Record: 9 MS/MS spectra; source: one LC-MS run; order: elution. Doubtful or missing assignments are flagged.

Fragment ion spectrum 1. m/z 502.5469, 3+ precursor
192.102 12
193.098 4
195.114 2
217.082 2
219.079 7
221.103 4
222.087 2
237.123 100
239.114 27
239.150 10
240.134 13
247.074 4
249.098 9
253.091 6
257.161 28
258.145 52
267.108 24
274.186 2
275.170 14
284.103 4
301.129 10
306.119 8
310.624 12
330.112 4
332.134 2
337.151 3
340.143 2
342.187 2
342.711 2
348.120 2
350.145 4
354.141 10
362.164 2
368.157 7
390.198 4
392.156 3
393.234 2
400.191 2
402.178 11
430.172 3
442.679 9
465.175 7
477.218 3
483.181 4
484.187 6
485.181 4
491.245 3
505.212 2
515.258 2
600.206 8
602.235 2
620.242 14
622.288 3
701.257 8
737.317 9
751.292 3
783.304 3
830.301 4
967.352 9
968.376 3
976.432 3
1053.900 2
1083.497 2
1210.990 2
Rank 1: TYHETHDMTDQK
Estimated probability: 80%
Other possibilities: THYETHDMTDQK [10%]
Annotated peaks, taking the likeliest candidate:
ion	m/z
a2	237.123
y2-H2O	257.161
y2-NH3	258.145
y2	275.170
internal DMT-H2O	330.112
internal DMT	348.120
internal HET-H2O	350.145
internal THD	354.141
internal HET	368.157
y3	390.198
b3	402.178
internal YHE	430.172
b7^2	442.679
internal ETHD	483.181
internal THDM	485.181
y4	491.245
internal HETH	505.212
y5	622.288
y6	737.317

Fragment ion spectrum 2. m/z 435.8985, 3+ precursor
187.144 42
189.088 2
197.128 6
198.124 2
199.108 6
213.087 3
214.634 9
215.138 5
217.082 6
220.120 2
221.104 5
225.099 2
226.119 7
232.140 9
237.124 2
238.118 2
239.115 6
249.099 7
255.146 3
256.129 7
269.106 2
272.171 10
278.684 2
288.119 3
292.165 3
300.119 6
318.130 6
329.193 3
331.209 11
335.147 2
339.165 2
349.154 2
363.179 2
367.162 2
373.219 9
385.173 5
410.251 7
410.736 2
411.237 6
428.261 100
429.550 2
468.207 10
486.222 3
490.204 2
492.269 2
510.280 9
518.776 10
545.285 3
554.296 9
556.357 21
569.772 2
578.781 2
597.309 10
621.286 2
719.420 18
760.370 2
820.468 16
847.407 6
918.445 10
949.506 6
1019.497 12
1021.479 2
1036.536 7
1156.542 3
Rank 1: TPASETYKPVGR
Estimated probability: 99%
Matched intensity: 62%; Protein's organism: Leishmania mexicana; Residues whose order the peaks leave open: T1-P2, G11-R12
Annotated peaks:
ion	m/z
internal SE-CO	189.088
internal PV	197.128
b2	199.108
y4^2	214.634
internal SE	217.082
y2	232.140
internal PAS-H2O	238.118
internal PAS	256.129
y5^2	278.684
internal ASE	288.119
internal YK	292.165
internal SET-H2O	300.119
internal SET	318.130
y3	331.209
b4-H2O	339.165
internal PASE	385.173
y4-H2O	410.251
y7^2	410.736
y4-NH3	411.237
y4	428.261
b5-H2O	468.207
b5	486.222
y9^2	518.776
y10-H2O^2	545.285
y10^2	554.296
y5	556.357
y6	719.420
y7	820.468
y8	949.506
y9	1036.536
Probable co-eluting peptide: TIAAPQHTASYSHTPR (4+), giving b2 215.138, y2 272.171, y3 373.219, y4 510.280, y5 597.309, y6 760.370, y7 847.407, y8 918.445, y9 1019.497, y10 1156.542

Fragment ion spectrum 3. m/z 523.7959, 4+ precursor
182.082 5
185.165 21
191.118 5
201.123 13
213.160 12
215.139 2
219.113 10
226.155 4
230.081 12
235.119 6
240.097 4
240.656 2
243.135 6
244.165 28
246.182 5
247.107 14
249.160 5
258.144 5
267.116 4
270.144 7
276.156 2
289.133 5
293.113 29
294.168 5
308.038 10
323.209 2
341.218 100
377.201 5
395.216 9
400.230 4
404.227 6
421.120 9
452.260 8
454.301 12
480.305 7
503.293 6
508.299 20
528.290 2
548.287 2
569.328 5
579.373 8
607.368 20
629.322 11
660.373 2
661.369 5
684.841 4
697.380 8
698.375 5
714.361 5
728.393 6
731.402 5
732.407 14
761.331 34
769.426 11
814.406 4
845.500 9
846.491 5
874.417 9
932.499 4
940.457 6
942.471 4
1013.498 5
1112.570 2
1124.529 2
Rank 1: RHTLVVQNVDRLSEAQVK
Estimated probability: 90%
Matched intensity: 13%; Protein's organism: Leishmania mexicana; Residues whose order the peaks leave open: R1-H2, V6-Q16, V17-K18
Annotated peaks:
ion	m/z
y2	246.182
b2-H2O	276.156
b2	294.168
b3-H2O	377.201
b3	395.216
a4	480.305
b4	508.299
a5	579.373
b5	607.368

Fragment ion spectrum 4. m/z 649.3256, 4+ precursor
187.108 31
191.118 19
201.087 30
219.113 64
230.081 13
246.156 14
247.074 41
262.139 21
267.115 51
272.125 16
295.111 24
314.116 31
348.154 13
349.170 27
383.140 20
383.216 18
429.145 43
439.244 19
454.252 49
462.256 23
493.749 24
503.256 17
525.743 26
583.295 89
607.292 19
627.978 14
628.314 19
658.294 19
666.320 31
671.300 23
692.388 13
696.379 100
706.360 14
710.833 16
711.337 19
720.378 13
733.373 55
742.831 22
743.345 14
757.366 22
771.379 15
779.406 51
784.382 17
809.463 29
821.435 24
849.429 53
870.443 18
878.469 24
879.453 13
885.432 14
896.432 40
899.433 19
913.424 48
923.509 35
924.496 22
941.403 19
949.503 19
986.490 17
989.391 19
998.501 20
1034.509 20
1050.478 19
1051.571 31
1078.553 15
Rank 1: EAMDVVADRNNSLQQNLIEAHAR
Estimated probability: 90%
Matched intensity: 28%; Protein's organism: Leishmania mexicana; Residues whose order the peaks leave open: E1-A2, M3-Q14, A22-R23
Annotated peaks:
ion	m/z
b2	201.087
y2	246.156
b3-H2O	314.116
y3	383.216
b4-H2O	429.145
y4	454.252
y8^2	462.256
y5	583.295
y6	696.379
y7	809.463
y8	923.509
y9	1051.571
Probable co-eluting peptide: RFYM(ox)GLEHYGVDLSDK (3+), giving y2 262.139, y3 349.170, b5 671.300, y7 733.373, b6 784.382, y8 896.432, b7 913.424, b8 1050.478

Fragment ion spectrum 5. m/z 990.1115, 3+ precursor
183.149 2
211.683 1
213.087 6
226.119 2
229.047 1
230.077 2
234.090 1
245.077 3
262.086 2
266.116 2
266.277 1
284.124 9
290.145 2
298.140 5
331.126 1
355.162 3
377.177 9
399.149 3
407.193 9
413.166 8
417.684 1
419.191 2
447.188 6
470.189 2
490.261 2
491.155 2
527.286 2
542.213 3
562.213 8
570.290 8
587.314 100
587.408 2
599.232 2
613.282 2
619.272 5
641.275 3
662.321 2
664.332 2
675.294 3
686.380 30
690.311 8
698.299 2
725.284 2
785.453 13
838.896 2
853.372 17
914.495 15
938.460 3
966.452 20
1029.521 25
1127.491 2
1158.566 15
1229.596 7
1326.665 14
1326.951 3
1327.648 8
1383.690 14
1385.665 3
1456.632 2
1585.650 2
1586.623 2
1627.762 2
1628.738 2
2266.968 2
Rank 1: KYDPDAYIC(cam)TNDEGPAEDEVVPLSDR
Estimated probability: 99%
Matched intensity: 85%; Protein's organism: Leishmania mexicana; Residues whose order the peaks leave open: K1-D3, P4-D5, C9-N11, D12-E13, D25-R26
Annotated peaks:
ion	m/z
internal DP	213.087
internal GPA	226.119
internal ND	230.077
internal C(cam)T-CO	234.090
internal DE	245.077
internal C(cam)T	262.086
internal PDA	284.124
y2	290.145
internal PAE	298.140
internal TND	331.126
internal EGPA	355.162
y3	377.177
internal DPDA	399.149
b3	407.193
internal PAED	413.166
internal PDAY	447.188
y4	490.261
internal C(cam)TND	491.155
internal PAEDE	542.213
y5-NH3	570.290
y5	587.314
b5	619.272
internal PAEDEV	641.275
y6	686.380
b6	690.311
y7	785.453
b7	853.372
y8	914.495
a8	938.460
b8	966.452
y9	1029.521
y10	1158.566
y11	1229.596
y12	1326.665
y13	1383.690
b13	1585.650
y15	1627.762

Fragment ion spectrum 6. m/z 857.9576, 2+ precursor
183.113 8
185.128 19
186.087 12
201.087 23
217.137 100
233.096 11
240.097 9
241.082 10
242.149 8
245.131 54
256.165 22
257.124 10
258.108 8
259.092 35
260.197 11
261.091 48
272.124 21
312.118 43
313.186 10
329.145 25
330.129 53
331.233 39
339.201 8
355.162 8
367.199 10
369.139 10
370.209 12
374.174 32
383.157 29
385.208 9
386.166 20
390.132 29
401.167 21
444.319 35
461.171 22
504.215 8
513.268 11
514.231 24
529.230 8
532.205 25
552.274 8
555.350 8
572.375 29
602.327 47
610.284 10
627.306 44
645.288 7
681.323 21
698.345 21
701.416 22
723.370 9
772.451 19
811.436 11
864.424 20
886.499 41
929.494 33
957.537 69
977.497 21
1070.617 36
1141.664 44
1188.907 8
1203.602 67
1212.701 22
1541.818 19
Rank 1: LMEEAAIANAEQIALK
Estimated probability: 99%
Matched intensity: 56%; Protein's organism: Leishmania mexicana; Residues whose order the peaks leave open: L1-M2, L15-K16
Annotated peaks:
ion	m/z
a2	217.137
b2	245.131
internal AAI	256.165
internal ANA	257.124
y2	260.197
internal EAA	272.124
internal EEA-H2O	312.118
internal QIA	313.186
internal AEQ	329.145
internal EEA	330.129
y3	331.233
internal AIAN	370.209
b3	374.174
internal EAAI	385.208
internal ANAE	386.166
internal MEE	390.132
internal EEAA	401.167
y4	444.319
internal MEEA	461.171
y5-NH3	555.350
y5	572.375
b6	645.288
y6	701.416
y7	772.451
y8	886.499
y9	957.537
y10	1070.617
y11	1141.664
y12	1212.701

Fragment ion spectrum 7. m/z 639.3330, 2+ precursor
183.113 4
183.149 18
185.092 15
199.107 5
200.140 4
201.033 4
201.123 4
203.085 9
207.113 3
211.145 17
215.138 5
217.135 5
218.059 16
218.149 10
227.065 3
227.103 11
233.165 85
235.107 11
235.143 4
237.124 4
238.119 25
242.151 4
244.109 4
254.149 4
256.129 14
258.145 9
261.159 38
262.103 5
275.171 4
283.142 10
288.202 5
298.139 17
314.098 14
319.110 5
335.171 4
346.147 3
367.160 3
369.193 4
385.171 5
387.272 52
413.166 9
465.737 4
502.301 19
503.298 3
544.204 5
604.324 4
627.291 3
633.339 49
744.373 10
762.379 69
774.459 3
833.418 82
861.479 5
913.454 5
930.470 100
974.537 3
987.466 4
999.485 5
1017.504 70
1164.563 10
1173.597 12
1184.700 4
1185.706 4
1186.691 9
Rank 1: LFSPAEMDVLR
Estimated probability: 99%
Matched intensity: 73%; Protein's organism: Leishmania mexicana; Residues whose order the peaks leave open: L10-R11
Annotated peaks:
ion	m/z
internal SP	185.092
internal FS-CO	207.113
a2	233.165
internal FS	235.107
internal SPA-H2O	238.119
internal SPA	256.129
b2	261.159
y2	288.202
internal PAE	298.139
internal SPAE	385.171
y3	387.272
y8^2	465.737
y4	502.301
internal PAEMD	544.204
y5	633.339
y6-H2O	744.373
y6	762.379
y7	833.418
y8-NH3	913.454
y8	930.470
y9-H2O	999.485
y9	1017.504
y10	1164.563

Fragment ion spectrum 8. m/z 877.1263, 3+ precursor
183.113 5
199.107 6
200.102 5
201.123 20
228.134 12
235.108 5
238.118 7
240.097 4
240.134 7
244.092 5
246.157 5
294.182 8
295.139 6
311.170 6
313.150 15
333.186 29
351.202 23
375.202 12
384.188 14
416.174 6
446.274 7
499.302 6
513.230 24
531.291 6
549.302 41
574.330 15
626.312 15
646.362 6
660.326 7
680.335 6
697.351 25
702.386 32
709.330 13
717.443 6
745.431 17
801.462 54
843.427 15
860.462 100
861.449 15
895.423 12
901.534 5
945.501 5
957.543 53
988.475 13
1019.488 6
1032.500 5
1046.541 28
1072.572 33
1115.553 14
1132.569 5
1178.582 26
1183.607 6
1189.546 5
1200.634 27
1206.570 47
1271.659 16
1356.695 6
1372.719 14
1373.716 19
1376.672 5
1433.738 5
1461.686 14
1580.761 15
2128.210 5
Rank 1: AVPTNAELAYAGVTAQDGVVQQLSAR
Estimated probability: 90%
Matched intensity: 43%; Protein's organism: Leishmania mexicana; Residues whose order the peaks leave open: A1-V13, G18-V19, A25-R26
Annotated peaks:
ion	m/z
internal AGV	228.134
y2	246.157
internal PTN-H2O	295.139
internal PTN	313.150
y3	333.186
b4-H2O	351.202
internal PTNA	384.188
internal TNAE	416.174
y4	446.274
internal PTNAE	513.230
y5	574.330
internal PTNAEL	626.312
y6	702.386
y7	801.462
y9	957.543
y10	1072.572
y11-NH3	1183.607
y11	1200.634
y12	1271.659
y13	1372.719
y13 iso1	1373.716
Probable co-eluting peptide: RTIQFVDWC(cam)PTGFK (2+), giving y2 294.182, y5 549.302, b5 646.362, y6 709.330, b6 745.431, b7 860.462, b8 1046.541, b9 1206.570, b12 1461.686

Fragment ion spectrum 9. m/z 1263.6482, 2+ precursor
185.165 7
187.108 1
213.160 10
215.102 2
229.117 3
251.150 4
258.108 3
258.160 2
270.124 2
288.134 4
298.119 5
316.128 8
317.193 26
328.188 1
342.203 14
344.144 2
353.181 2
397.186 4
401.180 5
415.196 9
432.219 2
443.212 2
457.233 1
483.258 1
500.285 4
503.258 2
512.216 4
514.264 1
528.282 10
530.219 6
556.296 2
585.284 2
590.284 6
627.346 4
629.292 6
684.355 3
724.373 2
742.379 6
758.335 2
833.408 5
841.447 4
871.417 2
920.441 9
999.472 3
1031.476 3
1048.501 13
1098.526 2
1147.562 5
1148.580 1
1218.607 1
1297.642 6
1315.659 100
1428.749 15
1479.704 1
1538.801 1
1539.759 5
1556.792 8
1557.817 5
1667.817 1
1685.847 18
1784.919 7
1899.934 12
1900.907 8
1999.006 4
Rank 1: LVEWVDVEQLPAVQSGSVSADAAR
Estimated probability: 99%
Matched intensity: 85%; Protein's organism: Leishmania mexicana; Residues whose order the peaks leave open: L1-V2, G16-V18, A22-R24
Annotated peaks:
ion	m/z
a2	185.165
internal SV	187.108
b2	213.160
internal VD	215.102
internal VE	229.117
internal EQ	258.108
internal EW-CO	288.134
internal EW-H2O	298.119
internal EW	316.128
y3	317.193
b3	342.203
internal DVE	344.144
internal WVD	401.180
y4-NH3	415.196
y4	432.219
internal VDVE	443.212
internal PAVQS	483.258
a4	500.285
y5	503.258
internal VEWV	514.264
b4	528.282
y6	590.284
b5	627.346
b6-H2O	724.373
b6	742.379
y9	833.408
b7	841.447
y10	920.441
y11-NH3	1031.476
y11	1048.501
y12	1147.562
y22-H2O^2	1148.580
y13	1218.607
y14-H2O	1297.642
y14	1315.659
y15	1428.749
y16-H2O	1538.801
y16-NH3	1539.759
y16	1556.792
y17-H2O	1667.817
y17	1685.847
y18	1784.919
y19	1899.934
y20	1999.006

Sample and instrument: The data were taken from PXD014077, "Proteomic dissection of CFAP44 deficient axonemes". Sampled organism(s): Leishmania mexicana MHOM/GT/2001/U1103. Conditions of this sample: strain: MHOM/GT/2001/U1103 Cas9 T7; material: flagellar skeletons (axonemes) of promastigotes; genotype: parental (Cas9 T7); extract: detergent- and salt-insoluble flagellar skeleton fraction. The digestion used trypsin. The mass spectrometer used was Q Exactive, with HCD as the fragmentation method.